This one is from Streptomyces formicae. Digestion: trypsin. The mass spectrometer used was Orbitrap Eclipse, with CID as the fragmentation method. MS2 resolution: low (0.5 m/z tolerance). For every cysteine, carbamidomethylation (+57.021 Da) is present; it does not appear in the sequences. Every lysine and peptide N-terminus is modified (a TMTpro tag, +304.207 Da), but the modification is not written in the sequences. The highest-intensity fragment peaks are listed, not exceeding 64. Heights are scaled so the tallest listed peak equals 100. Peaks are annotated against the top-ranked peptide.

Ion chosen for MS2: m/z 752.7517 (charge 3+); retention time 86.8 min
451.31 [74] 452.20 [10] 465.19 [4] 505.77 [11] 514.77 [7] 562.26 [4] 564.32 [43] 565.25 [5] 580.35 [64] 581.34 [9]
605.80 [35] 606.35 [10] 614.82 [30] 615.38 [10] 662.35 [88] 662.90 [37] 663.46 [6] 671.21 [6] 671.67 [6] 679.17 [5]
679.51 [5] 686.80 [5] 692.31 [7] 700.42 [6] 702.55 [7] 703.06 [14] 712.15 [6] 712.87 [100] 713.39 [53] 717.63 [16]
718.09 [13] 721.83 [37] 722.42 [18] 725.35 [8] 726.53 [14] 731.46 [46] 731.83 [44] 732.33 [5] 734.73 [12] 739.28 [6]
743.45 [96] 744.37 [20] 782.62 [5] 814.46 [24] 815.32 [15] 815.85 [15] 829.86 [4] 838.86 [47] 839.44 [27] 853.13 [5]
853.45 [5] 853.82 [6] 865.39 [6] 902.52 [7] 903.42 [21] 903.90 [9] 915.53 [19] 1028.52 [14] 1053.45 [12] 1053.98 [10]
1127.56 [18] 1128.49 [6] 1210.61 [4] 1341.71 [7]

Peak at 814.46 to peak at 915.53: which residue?
The difference is 101.07, which corresponds to threonine (T), residue mass 101.05.

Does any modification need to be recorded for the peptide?
Nope.

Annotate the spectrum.
y1 451.31, y1 iso1 452.20, y2-H2O 562.26, b8++ 564.32, y2 580.35, y2 iso1 581.34, b9-H2O++ or y8-H2O++ 605.80, y8++ or b9++ 614.82, b10-H2O++ 662.35, b11-H2O++ 712.87, b11++ 721.83, y3-H2O 725.35, y3 743.45, y3 iso1 744.37, y4 814.46, y4 iso1 815.32, b13++ 838.86, b6 865.39, b14++ 903.42, y5 915.53, b7 or y6 1028.52, b8 1127.56, b8 iso1 1128.49, b10 1341.71

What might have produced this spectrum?
GPGTFTYVTLTAYEK [0.99]